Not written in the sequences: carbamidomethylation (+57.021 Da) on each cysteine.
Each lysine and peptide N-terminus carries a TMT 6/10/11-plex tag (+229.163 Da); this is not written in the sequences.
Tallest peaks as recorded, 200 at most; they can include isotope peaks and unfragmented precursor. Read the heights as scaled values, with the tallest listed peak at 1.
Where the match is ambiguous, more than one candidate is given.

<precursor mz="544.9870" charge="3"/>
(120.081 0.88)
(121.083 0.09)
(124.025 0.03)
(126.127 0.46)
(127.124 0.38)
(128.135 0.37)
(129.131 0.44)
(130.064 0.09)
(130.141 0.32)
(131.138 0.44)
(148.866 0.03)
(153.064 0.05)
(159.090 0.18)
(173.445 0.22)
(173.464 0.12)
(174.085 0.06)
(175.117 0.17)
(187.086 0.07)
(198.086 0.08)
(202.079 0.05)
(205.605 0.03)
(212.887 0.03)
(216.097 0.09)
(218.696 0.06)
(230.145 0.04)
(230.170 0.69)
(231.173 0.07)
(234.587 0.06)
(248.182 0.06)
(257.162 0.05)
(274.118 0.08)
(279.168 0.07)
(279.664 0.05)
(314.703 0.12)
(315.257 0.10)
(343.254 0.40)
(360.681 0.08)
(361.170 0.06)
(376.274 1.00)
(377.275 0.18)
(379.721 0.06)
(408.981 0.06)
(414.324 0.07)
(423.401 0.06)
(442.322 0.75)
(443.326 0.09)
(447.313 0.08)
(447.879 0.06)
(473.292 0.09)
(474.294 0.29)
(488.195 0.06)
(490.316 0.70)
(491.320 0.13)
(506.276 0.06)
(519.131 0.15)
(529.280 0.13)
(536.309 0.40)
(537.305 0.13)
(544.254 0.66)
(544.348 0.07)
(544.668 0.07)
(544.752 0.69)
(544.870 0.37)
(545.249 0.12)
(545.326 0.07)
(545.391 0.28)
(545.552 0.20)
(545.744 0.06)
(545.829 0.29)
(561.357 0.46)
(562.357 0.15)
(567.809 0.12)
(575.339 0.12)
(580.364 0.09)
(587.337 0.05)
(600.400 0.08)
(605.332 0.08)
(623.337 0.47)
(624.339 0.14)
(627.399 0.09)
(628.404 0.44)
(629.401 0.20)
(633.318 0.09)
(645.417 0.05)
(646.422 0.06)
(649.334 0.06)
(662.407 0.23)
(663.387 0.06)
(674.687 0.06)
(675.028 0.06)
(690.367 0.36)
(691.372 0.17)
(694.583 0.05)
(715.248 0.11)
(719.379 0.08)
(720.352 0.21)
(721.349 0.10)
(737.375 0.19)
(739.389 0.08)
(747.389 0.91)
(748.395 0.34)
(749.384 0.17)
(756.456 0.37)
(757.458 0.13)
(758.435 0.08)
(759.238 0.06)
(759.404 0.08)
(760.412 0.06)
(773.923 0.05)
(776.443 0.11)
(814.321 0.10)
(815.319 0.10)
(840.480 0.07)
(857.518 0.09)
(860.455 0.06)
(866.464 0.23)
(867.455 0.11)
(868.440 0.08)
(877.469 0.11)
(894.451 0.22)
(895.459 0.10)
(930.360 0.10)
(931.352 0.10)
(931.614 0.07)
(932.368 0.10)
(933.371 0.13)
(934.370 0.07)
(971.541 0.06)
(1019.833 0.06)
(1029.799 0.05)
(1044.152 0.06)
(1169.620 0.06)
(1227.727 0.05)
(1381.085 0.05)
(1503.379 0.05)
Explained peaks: tag reporter (126.127), tag reporter (127.124), tag reporter (128.135), tag reporter (129.131), tag reporter (130.141), tag reporter (131.138), W immonium (159.090), cleaved tag (230.170), cleaved tag 13C (231.173), a1 (315.257), b1 (343.254), y1 (376.274), y1 13C (377.275), y5-H2O++ (379.721), a2 (414.324), b2 (442.322), b2 13C (443.326), y2-NH3 (473.292), y2 (490.316), y2 13C (491.320), y3 (561.357), y3 13C (562.357), a3 (600.400), b3 (628.404), y4 (662.407), b4 (756.456), b4 13C (757.458), y5-H2O (758.435), y5-NH3 (759.404), y5-NH3 13C (760.412), y5 (776.443), b5-NH3 (840.480), b5 (857.518), y6-NH3 (860.455), b6 (971.541)
Best match: LVWQTNTANK
Probability correct: 99%
Mods: only the fixed ones
Molecular formula: C68[13C]8H123N17[15N]2O20
Error: -0.6 ppm
Cleavages seen: 9 of 9
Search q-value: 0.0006
Another precursor seems to contribute: LMTDGFNSCK (3+, m/z 544.28): b2 (474.294), y2 (536.309), b3 (575.339), y3 (623.337), b4 (690.367), y4 (737.375), b5 (747.389), b6 (894.451)

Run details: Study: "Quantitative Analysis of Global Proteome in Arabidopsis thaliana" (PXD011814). Origin (species): Arabidopsis thaliana. Conditions of this sample: material: seedling. Cleaved with trypsin. Instrument used: Q Exactive. Fragmentation used: HCD.